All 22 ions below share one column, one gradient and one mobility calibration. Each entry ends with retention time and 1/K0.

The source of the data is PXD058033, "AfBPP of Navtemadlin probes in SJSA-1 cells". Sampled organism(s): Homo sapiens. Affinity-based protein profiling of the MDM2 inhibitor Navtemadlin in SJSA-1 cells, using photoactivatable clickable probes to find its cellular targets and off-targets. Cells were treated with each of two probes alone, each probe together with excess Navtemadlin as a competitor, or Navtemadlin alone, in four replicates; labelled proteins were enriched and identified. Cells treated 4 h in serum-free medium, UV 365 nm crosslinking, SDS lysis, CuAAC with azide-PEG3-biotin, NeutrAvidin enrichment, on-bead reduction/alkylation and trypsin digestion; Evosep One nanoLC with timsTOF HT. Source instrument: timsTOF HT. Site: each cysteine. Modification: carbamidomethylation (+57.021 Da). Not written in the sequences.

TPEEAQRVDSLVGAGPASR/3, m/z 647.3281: 9.1 min, 1/K0 0.903
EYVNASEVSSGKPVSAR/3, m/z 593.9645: 6.6 min, 1/K0 0.924
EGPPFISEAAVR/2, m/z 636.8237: 11.8 min, 1/K0 0.941
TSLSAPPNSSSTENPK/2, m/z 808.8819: 4.8 min, 1/K0 1.042
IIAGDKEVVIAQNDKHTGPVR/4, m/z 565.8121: 7.2 min, 1/K0 0.915
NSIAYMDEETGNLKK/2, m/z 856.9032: 8.0 min, 1/K0 1.146
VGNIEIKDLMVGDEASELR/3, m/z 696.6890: 15.6 min, 1/K0 0.915
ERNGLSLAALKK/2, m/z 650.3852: 7.9 min, 1/K0 1.022
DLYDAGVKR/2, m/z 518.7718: 5.7 min, 1/K0 0.905
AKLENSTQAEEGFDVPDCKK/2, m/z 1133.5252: 7.3 min, 1/K0 1.245
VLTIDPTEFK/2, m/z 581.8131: 13.8 min, 1/K0 0.951
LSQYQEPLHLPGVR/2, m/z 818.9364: 11.8 min, 1/K0 1.125
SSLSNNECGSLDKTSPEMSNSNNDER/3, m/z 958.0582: 6.5 min, 1/K0 1.000
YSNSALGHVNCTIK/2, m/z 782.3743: 7.3 min, 1/K0 1.062
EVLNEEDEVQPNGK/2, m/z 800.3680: 6.6 min, 1/K0 1.042
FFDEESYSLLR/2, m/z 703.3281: 15.6 min, 1/K0 1.023
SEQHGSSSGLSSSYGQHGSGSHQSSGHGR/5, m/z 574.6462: 2.6 min, 1/K0 0.863
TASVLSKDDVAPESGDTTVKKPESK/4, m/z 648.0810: 6.3 min, 1/K0 0.935
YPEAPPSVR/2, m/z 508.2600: 6.4 min, 1/K0 0.899
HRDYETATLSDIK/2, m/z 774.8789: 7.4 min, 1/K0 1.067
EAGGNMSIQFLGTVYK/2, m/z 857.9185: 16.4 min, 1/K0 1.105
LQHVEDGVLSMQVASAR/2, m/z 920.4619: 9.5 min, 1/K0 1.155